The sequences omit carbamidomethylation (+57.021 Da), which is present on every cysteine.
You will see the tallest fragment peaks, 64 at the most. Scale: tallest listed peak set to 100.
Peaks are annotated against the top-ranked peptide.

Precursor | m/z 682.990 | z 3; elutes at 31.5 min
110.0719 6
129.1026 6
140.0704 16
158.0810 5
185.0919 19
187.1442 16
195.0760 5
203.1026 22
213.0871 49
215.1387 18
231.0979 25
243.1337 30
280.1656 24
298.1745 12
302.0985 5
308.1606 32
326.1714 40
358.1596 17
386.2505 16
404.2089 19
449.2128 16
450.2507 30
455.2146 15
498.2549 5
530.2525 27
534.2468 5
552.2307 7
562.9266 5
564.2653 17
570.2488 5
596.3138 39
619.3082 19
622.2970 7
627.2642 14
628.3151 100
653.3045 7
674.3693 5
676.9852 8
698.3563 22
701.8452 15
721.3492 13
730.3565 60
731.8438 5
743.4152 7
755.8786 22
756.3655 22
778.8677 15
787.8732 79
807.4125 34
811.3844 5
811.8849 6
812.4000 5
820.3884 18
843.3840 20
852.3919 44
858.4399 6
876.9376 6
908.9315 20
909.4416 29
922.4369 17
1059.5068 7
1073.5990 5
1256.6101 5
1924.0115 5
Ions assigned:
imm H: 110.0719
y1-H2O: 129.1026
int(TL-CO): 187.1442
a2: 203.1026
b2-H2O: 213.0871
int(TL): 215.1387
b2: 231.0979
int(LE): 243.1337
int(EDG): 302.0985
b3-H2O: 326.1714
int(LED): 358.1596
y3-CH4SO: 386.2505
y7^2: 404.2089
int(PVHD): 449.2128
y3: 450.2507
b4-H2O: 455.2146
y9-CH4SO^2: 498.2549
y9^2: 530.2525
b5-H2O: 570.2488
y11-CH4SO^2: 596.3138
y11-H2O^2: 619.3082
y5: 622.2970
b6-H2O: 627.2642
y11^2: 628.3151
parent-H2O^3: 676.9852
y13-CH4SO^2: 698.3563
y12^2: 701.8452
y13-H2O^2: 721.3492
y13^2: 730.3565
y7-CH4SO: 743.4152
y14-H2O^2: 778.8677
y14^2: 787.8732
y7: 807.4125
y15-CH4SO^2: 820.3884
y15-H2O^2: 843.3840
y15^2: 852.3919
y8-CH4SO: 858.4399
y16-CH4SO^2: 876.9376
y16^2: 908.9315
y8: 922.4369
y9: 1059.5068
Peptide: ETLEDGFPVHDGKGDM(+15.99)RK (0.99)
Modified residues: oxidation on M16
Calculated mass: 2045.9477 Da
Intensity explained: 78%
Bond coverage: 11 of 17
Source protein: Heme oxygenase 2 (HMOX2, P30519)
Position in protein: 247-264
Neutral mass: 2045.948 Da
Stretches of unproven order: E1-T2, P8-V9, G12-K13, G14-D15, M16-K18

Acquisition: Biological source: Homo sapiens. The peptides result from digestion with trypsin. Fragmentation was done with HCD.